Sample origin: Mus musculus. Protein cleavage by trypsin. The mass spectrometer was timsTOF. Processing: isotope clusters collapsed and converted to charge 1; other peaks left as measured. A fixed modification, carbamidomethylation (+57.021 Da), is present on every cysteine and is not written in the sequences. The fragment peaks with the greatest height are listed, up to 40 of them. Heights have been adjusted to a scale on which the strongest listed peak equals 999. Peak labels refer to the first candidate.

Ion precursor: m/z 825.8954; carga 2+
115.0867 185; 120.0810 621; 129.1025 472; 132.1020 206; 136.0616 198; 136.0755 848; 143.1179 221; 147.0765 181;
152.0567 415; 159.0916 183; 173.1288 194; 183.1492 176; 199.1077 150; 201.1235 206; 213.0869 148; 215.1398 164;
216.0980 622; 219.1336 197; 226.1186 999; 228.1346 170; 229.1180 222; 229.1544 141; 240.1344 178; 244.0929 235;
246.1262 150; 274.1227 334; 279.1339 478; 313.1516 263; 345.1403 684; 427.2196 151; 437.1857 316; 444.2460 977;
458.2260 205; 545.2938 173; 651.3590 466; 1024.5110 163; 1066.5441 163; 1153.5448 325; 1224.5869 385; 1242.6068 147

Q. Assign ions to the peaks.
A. 132.1020: y1 +L | 219.1336: y2 +S | 444.2460: y4 +PQ | 545.2938: y5 +T | 216.0980: b2 +TN | 345.1403: b3 +E | 458.2260: b4 +I | 201.1235: y2-18 | 427.2196: y4-17 | 313.1516: PQS internal | 136.0755: imm Y

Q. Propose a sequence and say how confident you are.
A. TNEIVEEQYTPQSL (confidence 0.99)